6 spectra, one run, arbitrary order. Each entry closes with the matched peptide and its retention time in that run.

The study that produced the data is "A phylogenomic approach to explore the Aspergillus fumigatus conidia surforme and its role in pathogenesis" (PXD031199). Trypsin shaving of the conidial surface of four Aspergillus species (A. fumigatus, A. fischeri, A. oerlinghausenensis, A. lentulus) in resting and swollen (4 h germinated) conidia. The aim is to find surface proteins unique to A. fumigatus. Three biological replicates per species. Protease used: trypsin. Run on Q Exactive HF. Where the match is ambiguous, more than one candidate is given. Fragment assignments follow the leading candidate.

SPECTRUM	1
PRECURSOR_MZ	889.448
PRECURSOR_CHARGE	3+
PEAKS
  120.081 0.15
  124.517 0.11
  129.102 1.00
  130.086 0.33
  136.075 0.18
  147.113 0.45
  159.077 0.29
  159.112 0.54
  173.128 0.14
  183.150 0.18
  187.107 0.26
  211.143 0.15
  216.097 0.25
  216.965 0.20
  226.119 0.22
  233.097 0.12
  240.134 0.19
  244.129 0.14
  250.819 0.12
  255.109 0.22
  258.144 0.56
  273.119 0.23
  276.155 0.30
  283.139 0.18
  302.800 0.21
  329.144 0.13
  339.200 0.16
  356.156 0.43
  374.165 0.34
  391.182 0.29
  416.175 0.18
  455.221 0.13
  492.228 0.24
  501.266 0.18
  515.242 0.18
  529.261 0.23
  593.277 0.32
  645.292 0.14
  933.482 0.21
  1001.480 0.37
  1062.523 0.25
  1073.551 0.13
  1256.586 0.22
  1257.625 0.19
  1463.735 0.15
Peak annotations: y1-H2O = 129.102, y1-NH3 = 130.086, y1 = 147.113, b2 = 159.077, internal IP-CO = 183.150, internal IP = 211.143, internal NT = 216.097, internal DK = 244.129, b3-H2O = 255.109, y2-H2O = 258.144, b3 = 273.119, y2 = 276.155, internal PIQ = 339.200, b4-H2O = 356.156, b4 = 374.165, y3 = 391.182, internal GDKD = 416.175, b5-H2O = 455.221, y4 = 492.228, y5 = 593.277, b7 = 645.292, y8 = 933.482, b10 = 1001.480, y9 = 1062.523
Proposed peptide: TGNTVGDKDIPIQAGHELNITTDEK
Confidence: firm, 99%
RT (min): 46.5

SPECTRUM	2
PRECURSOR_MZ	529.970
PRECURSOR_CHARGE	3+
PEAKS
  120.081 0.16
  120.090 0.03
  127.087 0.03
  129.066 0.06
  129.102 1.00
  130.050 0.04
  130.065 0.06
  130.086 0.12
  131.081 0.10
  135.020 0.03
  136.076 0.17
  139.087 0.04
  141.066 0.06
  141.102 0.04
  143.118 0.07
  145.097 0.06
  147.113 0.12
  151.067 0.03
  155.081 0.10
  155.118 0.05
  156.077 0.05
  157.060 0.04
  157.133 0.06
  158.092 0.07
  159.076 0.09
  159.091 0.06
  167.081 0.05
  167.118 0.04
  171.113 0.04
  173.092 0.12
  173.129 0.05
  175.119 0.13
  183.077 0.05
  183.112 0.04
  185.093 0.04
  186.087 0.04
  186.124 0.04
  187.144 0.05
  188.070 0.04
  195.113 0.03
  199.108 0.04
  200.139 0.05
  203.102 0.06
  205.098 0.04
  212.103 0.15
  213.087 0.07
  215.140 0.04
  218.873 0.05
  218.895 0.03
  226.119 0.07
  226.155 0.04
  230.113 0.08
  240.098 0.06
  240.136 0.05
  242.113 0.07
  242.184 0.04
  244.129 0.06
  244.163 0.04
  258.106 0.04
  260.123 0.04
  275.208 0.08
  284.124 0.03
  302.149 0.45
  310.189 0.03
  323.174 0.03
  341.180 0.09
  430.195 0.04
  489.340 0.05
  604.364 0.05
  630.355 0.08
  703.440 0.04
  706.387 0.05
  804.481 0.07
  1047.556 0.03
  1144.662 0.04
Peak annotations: y1-H2O = 129.102, y1-NH3 = 130.086, a2 = 131.081, b2-H2O = 141.066, y1 = 147.113, b2 = 159.076, b3-H2O = 242.113, b3 = 260.123, y2 = 275.208, y4 = 489.340, y5 = 604.364, y6 = 703.440, y7 = 804.481, y10 = 1144.662
Proposed peptide: TGTALPDKTVDTLKK
Confidence: firm, 99%
RT (min): 36.7

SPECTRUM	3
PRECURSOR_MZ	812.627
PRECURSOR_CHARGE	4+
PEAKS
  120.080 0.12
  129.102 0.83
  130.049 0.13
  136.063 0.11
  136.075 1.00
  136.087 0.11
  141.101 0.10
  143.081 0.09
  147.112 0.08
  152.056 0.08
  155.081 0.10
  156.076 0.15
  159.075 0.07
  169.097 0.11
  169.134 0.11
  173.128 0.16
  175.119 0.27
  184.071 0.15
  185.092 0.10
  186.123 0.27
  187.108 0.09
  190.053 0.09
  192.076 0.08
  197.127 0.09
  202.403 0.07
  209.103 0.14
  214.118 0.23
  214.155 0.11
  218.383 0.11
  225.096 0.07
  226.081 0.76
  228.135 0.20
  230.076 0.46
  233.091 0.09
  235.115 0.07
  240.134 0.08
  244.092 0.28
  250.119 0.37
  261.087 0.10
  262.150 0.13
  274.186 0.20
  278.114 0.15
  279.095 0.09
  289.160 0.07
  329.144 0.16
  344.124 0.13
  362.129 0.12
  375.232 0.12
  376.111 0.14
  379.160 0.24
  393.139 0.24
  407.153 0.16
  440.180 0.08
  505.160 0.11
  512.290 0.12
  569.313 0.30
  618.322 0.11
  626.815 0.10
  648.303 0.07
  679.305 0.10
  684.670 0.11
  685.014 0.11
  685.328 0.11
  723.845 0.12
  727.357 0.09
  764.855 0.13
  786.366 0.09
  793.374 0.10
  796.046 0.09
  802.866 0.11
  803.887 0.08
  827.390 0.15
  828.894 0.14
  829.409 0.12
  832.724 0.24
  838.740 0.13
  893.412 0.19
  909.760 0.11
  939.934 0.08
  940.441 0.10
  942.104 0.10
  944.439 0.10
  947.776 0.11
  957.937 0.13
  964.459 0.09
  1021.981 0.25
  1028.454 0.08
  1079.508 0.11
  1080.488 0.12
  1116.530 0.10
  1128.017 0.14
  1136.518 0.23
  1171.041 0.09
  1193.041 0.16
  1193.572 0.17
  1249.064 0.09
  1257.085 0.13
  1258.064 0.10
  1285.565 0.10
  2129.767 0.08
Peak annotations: b1 = 130.049, immonium Y = 136.075, y1 = 175.119, b2-H2O = 226.081, b2 = 244.092, y2 = 262.150, internal DNV = 329.144, y3 = 375.232, a3 = 379.160, internal NYD = 393.139, b3 = 407.153, b4-NH3 = 505.160, y4 = 512.290, y5 = 569.313, y14++ = 764.855, y15++ = 828.894, y16++ = 893.412, y9 = 940.441, y25+++ = 947.776, y17++ = 957.937, y18++ = 1021.981, y19++ = 1079.508, y20-NH3++ = 1128.017, y20++ = 1136.518, y21++ = 1193.041, y22++ = 1257.085, y12 = 1285.565
Proposed peptide: [+42.0106]-SNYDNVQLNDKEEKSRESEEGGQGHLSR
Confidence: firm, 99%
RT (min): 37.4

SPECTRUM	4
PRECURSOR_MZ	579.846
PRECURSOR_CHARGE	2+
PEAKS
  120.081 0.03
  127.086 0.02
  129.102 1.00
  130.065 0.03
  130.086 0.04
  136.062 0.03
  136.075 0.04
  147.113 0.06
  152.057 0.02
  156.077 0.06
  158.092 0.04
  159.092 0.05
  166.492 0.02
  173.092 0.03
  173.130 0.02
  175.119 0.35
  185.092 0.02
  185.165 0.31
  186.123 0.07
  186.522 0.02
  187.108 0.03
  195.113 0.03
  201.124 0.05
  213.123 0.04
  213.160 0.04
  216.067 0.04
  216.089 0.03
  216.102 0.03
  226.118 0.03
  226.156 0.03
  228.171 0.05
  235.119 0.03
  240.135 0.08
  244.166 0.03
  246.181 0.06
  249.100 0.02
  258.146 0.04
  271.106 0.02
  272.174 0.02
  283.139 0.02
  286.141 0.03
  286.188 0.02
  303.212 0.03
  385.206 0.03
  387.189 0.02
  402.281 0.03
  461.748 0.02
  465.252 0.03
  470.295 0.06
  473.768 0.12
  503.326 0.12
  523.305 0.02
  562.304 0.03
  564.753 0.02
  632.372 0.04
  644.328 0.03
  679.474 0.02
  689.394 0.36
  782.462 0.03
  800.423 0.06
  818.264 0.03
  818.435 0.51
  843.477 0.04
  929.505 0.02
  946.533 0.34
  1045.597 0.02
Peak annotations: y1-NH3 = 158.092, internal TV-CO = 173.130, y1 = 175.119, a2 = 185.165, internal TV = 201.124, b2 = 213.160, internal VK = 228.171, internal KE-H2O = 240.135, internal KE = 258.146, y2-NH3 = 286.188, y2 = 303.212, internal GETV = 387.189, y3 = 402.281, y8-NH3++ = 465.252, b4 = 470.295, y8++ = 473.768, y4 = 503.326, y9++ = 523.305, y5 = 632.372, y6 = 689.394, y7-H2O = 800.423, y7 = 818.435, y8-NH3 = 929.505, y8 = 946.533, y9 = 1045.597
Proposed peptide: LVKEGETVKR
Confidence: firm, 99%
RT (min): 22.9

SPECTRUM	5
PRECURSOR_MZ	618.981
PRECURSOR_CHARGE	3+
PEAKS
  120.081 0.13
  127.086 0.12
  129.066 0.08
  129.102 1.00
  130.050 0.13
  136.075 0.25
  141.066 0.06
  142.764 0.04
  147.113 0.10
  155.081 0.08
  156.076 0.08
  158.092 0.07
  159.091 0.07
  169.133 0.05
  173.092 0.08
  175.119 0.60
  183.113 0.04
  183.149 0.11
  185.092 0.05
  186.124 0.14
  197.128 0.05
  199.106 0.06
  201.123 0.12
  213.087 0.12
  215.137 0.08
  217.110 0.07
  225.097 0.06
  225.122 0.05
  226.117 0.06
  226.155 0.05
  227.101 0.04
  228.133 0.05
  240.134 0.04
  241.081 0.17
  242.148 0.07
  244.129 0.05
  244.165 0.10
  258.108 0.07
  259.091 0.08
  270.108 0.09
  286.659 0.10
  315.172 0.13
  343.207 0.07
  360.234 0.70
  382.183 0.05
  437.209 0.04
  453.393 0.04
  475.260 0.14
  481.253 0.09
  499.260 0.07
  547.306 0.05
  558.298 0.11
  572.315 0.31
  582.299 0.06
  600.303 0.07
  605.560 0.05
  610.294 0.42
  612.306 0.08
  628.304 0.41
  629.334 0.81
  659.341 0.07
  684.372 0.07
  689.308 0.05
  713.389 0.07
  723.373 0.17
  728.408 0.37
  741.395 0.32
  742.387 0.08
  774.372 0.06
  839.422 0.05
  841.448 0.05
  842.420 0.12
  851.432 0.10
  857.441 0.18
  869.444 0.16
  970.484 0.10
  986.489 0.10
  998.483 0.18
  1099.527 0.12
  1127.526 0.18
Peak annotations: internal GP-CO = 127.086, internal GP = 155.081, y1-NH3 = 158.092, y1 = 175.119, internal PD-CO = 185.092, internal GK = 186.124, internal PD = 213.087, internal EE-H2O = 241.081, internal IQ = 242.148, internal QE = 258.108, internal EE = 259.091, internal GPD = 270.108, y5++ = 286.659, y6++ = 315.172, y3-NH3 = 343.207, y3 = 360.234, b4-H2O = 382.183, y4 = 475.260, b5-H2O = 481.253, b5 = 499.260, y5 = 572.315, b6-H2O = 610.294, y6-NH3 = 612.306, b6 = 628.304, y6 = 629.334, a7 = 713.389, b7-H2O = 723.373, y7 = 728.408, b7 = 741.395, y8-H2O = 839.422, a8 = 841.448, b8-H2O = 851.432, y8 = 857.441, b8 = 869.444, y9 = 986.489, b9 = 998.483, a10 = 1099.527, b10 = 1127.526
Proposed peptide: EGGRVEIQEEVGPDGKR
Confidence: firm, 99%
RT (min): 32.1

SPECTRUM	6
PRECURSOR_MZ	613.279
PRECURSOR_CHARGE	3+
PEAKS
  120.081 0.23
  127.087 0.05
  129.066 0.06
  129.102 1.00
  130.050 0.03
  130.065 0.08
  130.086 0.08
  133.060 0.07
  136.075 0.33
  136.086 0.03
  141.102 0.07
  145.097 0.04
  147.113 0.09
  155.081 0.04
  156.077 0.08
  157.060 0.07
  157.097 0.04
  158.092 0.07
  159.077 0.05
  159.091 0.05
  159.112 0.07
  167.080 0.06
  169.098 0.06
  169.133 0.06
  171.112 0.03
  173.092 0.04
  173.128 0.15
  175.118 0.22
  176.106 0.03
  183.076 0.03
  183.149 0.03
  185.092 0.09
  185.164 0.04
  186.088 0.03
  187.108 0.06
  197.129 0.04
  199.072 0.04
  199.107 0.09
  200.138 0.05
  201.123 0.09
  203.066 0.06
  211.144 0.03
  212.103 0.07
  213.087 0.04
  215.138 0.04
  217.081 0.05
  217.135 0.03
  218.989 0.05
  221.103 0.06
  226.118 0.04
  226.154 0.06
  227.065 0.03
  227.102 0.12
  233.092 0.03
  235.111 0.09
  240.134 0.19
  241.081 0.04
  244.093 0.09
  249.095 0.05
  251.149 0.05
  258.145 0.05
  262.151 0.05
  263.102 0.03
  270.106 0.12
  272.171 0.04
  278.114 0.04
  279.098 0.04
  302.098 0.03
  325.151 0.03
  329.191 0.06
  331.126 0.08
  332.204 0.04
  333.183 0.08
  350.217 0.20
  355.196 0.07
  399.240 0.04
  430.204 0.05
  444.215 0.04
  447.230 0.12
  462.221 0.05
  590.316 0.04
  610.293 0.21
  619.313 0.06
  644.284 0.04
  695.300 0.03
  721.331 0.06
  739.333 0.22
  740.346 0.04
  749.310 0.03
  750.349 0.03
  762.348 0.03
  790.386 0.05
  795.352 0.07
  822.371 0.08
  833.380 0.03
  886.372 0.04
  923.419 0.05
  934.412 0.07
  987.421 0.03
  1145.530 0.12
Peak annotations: immonium Y = 136.075, y1-NH3 = 158.092, y1 = 175.118, a2 = 185.164, b4-H2O++ = 215.138, y2 = 262.151, internal PGD = 270.106, b3-H2O = 332.204, y3 = 333.183, b3 = 350.217, y4-NH3 = 430.204, y4 = 447.230, y5 = 610.293, b6 = 619.313, y6-H2O = 721.331, y6 = 739.333, b7 = 750.349, y7-CH4SO = 822.371, y7 = 886.372, y8-CH4SO = 923.419, y8 = 987.421
Proposed peptide: VLHPGDMTTM[+15.9949]EYNASR
Confidence: firm, 99%
Likely co-fragmented peptide: VSDQLPEKMETDEGVEKPEEEAKEGEK, 5+, precursor 612.89. Ions: y1 = 147.113, b2 = 187.108, y4 = 462.221, y5 = 590.316, y7 = 790.386, y10 = 1145.530
RT (min): 39.6